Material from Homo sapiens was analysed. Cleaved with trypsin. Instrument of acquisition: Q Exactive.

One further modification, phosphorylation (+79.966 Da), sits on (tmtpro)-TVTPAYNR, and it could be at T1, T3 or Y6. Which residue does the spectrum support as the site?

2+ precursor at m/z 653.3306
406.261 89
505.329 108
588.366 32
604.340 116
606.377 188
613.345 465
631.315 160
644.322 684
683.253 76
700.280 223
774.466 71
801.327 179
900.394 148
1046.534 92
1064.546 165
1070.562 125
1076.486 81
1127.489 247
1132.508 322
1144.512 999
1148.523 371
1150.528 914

With the modification on Y6 there is a fit to b3 at 606.377, y5 at 700.280 and b5 at 774.466; with it on T3 there is not. The observation of b3 at 606.377, y5 at 700.280 and y6 at 801.327 is consistent with Y6 and inconsistent with T1. The site is Y6: (tmtpro)-TVTPAY(ph)NR.

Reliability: secure, 99%
Fragment matches: b1 at 406.261; b2 at 505.329; b3-H2O at 588.366; prec-H3PO4++ at 604.340; b3 at 606.377; prec-H2O++ at 644.322; y5-NH3 at 683.253; y5 at 700.280; b5 at 774.466; y6 at 801.327; y7 at 900.394